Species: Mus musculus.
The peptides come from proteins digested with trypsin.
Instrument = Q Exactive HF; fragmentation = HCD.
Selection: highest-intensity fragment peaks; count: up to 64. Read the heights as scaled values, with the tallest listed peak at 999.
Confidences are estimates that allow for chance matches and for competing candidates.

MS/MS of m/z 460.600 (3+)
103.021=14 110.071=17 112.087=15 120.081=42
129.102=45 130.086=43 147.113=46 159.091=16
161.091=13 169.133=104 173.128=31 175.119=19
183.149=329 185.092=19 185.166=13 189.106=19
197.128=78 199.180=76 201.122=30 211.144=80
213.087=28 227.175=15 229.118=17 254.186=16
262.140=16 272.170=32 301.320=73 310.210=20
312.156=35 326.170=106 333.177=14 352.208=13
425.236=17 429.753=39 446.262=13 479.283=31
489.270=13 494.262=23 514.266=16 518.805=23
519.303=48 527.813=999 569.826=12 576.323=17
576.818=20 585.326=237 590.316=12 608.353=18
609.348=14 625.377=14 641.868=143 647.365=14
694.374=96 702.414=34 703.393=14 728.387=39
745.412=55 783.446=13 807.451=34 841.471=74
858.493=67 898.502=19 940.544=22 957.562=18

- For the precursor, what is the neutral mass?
  Applying (m/z − 1.00728) × 3 yields 1378.778 Da.

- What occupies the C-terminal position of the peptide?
  Arginine (R)

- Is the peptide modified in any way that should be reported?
  No, none.

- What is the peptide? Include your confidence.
    PLDPVLCTLRPR - 99%

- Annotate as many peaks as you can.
  175.119 y1 | 272.170 y2 | 745.412 y6 | 858.493 y7 | 429.753 y7++ | 957.562 y8 | 479.283 y8++ | 527.813 y9++ | 352.208 y9+++ | 585.326 y10++ | 641.868 y11++ | 211.144 b2 | 326.170 b3 | 625.377 y5-NH3 | 728.387 y6-NH3 | 841.471 y7-NH3 | 940.544 y8-NH3 | 518.805 y9-H2O++ | 519.303 y9-NH3++ | 576.323 y10-H2O++ | 576.818 y10-NH3++ | 183.149 a2 | 169.133 int. PV-CO | 185.092 int. DP-CO | 197.128 int. PV | 201.122 int. LD-CO | 213.087 int. DP | 229.118 int. LD | 310.210 int. PVL | 312.156 int. DPV | 425.236 int. LDPV | 514.266 int. PVLCT | 112.087 imm R-NH3